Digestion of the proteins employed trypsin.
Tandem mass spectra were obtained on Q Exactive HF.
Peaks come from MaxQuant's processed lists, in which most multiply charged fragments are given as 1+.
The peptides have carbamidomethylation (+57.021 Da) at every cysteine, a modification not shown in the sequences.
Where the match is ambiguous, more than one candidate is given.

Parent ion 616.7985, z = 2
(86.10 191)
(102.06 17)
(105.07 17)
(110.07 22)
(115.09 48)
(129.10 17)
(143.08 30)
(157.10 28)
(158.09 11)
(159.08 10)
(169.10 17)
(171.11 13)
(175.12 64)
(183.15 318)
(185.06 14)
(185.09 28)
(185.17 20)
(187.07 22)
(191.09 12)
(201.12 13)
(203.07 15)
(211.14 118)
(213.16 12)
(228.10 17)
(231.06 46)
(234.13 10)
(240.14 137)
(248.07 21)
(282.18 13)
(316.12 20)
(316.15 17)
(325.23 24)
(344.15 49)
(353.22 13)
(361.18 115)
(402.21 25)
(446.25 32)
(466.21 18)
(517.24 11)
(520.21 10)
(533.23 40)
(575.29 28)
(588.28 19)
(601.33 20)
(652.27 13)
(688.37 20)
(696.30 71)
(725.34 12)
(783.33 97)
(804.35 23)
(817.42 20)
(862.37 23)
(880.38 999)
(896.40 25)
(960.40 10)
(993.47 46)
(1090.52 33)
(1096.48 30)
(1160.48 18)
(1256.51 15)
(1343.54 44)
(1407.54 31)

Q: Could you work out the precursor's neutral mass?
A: Using (m/z − 1.00728) × 2, the mass is 1231.582 Da.

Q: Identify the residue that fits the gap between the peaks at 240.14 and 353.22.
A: The separation is 113.08, consistent with leucine or isoleucine (L/I) at residue mass 113.08.

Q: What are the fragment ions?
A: y_1 (175.12); y_3 (361.18); y_5 (533.23); y_6 (696.30); y_7 (783.33); y_8 (880.38); y_9 (993.47); y_10 (1090.52); b_2 (143.08); b_3 (240.14); b_4 (353.22); y_1-NH3 (158.09); y_8-H2O (862.37); a_2 (115.09); a_4 (325.23); int(PS-CO) (157.10); int(GE-CO) (159.08); int(AP) (169.10); int(PL-CO) (183.15); int(PS) (185.09); int(GE) (187.07); int(PL) (211.14); int(APL) (282.18); immonium L/I (86.10); immonium E (102.06)

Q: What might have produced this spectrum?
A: AAPLPSYGDGER (prob. 99%)

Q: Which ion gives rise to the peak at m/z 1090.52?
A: Assignment for m/z 1090.52: y_10, i.e. the last 10 residues (PLPSYGDGER), charge 1+.

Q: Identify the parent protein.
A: Uncharacterized protein (SRIMR7_13465, A0ABY3Z3V8), residues 75 to 86.

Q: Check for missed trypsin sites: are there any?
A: No.